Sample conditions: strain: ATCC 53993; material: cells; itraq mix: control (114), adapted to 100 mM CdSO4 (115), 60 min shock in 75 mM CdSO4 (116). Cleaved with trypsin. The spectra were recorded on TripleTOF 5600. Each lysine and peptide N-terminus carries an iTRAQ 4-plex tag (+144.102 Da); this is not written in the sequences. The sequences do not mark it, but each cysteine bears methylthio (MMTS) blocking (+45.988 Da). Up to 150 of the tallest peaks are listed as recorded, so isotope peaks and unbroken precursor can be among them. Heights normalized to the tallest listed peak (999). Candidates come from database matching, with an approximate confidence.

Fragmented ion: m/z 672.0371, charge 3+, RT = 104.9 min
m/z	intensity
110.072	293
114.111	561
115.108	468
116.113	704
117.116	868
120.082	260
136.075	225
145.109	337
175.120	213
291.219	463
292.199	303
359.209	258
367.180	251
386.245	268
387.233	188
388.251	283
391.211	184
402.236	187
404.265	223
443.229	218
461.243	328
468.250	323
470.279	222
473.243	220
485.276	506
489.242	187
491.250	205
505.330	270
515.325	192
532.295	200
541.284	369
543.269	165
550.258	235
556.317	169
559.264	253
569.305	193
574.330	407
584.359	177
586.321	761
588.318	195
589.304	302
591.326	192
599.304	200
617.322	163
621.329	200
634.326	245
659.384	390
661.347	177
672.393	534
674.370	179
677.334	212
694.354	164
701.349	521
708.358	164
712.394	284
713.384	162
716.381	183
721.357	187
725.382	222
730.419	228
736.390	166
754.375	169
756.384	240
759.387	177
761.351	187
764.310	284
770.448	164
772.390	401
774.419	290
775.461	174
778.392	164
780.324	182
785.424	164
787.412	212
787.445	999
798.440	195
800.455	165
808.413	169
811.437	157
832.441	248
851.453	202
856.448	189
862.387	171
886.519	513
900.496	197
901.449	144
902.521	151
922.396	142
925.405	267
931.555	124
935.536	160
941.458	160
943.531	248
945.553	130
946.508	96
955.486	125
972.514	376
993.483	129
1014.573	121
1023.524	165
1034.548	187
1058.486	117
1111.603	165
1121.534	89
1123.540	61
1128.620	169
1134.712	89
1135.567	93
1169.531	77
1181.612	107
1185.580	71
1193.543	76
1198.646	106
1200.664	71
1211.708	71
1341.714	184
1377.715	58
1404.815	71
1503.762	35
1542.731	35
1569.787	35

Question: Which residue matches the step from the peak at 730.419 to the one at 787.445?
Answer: The separation is 57.026, consistent with glycine (G) at residue mass 57.021.

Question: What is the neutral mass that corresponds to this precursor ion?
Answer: In daltons, 2013.089, from (m/z − 1.00728) × 3.

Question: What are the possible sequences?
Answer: LLSGSQGVGVSLADTPAAAR
Probability: 99%

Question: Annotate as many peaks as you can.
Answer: 787.445: b7, 117.116: reporter ion, 586.321: y6, 116.113: reporter ion, 114.111: reporter ion, 701.349: y7, 886.519: b8, 485.276: y5, 115.108: reporter ion, 772.390: y8, 972.514: y10, 145.109: tag ion, 468.250: y5-17, 943.531: b9, 634.326: y14-17^2+, 730.419: b6, 175.120: y1, 569.305: y6-17, 515.325: b4, 584.359: b5-18, 1128.620: y12, 754.375: y8-18, 1111.603: b11-18, 713.384: b6-17, 955.486: y10-17

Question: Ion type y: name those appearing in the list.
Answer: y1, y5, y6, y7, y8, y10 and y12.

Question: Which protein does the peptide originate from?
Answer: RimK family alpha-L-glutamate ligase (DN052_09270, A0A2W1K1T7), residues 145 to 164.